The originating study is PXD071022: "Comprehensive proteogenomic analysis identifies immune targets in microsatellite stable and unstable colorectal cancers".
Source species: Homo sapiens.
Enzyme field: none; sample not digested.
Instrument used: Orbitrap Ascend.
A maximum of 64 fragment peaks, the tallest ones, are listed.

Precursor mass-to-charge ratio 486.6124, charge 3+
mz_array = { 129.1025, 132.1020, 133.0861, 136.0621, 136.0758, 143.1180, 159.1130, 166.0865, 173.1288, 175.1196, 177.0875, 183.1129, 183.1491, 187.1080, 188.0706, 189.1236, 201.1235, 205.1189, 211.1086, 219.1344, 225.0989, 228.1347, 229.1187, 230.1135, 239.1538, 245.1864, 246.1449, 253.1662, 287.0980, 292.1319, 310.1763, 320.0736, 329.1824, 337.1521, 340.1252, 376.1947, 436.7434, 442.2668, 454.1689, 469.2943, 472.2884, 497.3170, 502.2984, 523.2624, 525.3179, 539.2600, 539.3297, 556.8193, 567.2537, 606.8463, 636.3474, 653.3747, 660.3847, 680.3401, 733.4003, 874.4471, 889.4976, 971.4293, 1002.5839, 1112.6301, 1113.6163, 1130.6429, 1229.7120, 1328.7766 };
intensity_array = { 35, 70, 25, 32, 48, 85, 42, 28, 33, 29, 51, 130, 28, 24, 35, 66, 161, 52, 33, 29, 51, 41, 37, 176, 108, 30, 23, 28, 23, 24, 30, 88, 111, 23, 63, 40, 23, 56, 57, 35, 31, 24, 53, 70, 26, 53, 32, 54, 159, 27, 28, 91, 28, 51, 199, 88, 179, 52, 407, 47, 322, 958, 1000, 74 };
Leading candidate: EVVQIRPIFSNR
Estimated confidence: almost certain
Alternative assignments: none
Formula: C65H108N20O18; Bond coverage: 10 of 11; Protein match: Spliceosome associated factor 3, U4/U6 recycling protein (SART3, Q15020); Species: Homo sapiens; Observed mass: 1456.815 Da
Assignments: 175.1196: y1+ | 201.1235: a2+ | 211.1086: b2-H2O+ | 228.1347: int(VQ) | 229.1187: b2+ | 310.1763: b3-H2O+ | 376.1947: y3+ | 436.7434: y7-NH3++ | 497.3170: int(VQIR) | 523.2624: y4+ | 556.8193: y9-H2O++ | 606.8463: y10-NH3++ | 636.3474: y5+ | 733.4003: y6+ | 889.4976: y7+ | 1002.5839: y8+ | 1112.6301: y9-H2O+ | 1113.6163: y9-NH3+ | 1130.6429: y9+ | 1229.7120: y10+ | 1328.7766: y11+
Apparently also in the isolation window: SHDNIICGI (2+), giving 132.1020: y1+ | 189.1236: y2+ | 225.0989: b2+ | 292.1319: y3+ | 340.1252: b3+ | 454.1689: b4+ | 567.2537: b5+ | 680.3401: b6+